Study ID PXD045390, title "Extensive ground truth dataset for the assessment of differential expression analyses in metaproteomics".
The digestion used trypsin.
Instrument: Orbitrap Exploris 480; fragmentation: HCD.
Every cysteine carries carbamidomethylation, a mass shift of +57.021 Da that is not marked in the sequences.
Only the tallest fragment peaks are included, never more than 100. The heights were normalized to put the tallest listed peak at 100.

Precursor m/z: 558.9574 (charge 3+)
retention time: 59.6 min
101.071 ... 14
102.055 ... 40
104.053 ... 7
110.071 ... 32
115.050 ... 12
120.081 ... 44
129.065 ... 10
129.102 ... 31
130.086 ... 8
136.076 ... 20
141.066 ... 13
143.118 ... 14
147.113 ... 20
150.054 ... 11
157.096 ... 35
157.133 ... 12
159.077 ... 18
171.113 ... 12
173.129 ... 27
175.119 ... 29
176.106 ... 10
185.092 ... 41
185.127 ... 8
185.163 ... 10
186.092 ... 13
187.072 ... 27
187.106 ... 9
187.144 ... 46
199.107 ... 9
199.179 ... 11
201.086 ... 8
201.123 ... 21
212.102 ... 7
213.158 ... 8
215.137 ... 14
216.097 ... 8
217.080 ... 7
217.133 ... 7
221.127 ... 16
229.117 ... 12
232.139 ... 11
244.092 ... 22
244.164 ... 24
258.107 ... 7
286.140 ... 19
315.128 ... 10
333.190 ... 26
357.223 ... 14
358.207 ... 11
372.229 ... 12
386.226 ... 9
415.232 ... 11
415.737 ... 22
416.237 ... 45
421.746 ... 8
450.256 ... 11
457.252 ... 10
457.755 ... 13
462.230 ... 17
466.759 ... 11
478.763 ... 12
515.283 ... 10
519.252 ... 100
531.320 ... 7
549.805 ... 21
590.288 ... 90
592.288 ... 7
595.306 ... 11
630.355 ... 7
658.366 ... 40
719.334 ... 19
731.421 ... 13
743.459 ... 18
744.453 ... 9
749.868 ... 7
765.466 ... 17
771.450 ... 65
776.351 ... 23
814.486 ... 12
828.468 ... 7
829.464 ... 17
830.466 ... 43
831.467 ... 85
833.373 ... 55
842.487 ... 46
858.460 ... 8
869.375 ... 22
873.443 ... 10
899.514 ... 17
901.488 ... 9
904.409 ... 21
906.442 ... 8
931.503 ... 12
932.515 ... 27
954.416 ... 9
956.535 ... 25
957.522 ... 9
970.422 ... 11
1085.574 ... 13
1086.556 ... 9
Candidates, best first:
1. TVRPFGLAGGEAGETGR | 0.99
Calculated monoisotopic mass: 1673.8485 Da | Precursor mass error: +1.1 ppm | Matched intensity: 43% | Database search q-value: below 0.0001 | Observed mass: 1673.850 Da
Annotation: {"y5+": 519.25, "y6+": 590.29, "b7+": 771.45, "y9+": 833.37, "b8+": 842.49, "imm. F": 120.08, "imm. E": 102.06, "b6+": 658.37, "y1+": 175.12, "a2+": 173.13, "y3+": 333.19, "b10+": 956.54, "y8+": 776.35, "internal-GGE": 244.09, "y10+": 904.41, "b2+": 201.12, "y7+": 719.33, "a7+": 743.46, "b9+": 899.51, "y4+": 462.23, "b3+": 357.22, "b11+": 1085.57, "b10++": 478.76, "internal-PFGL": 415.23, "y2+": 232.14, "b9++": 450.26, "internal-AGGE": 315.13, "b7++": 386.23, "b8++": 421.75, "internal-GEA": 258.11}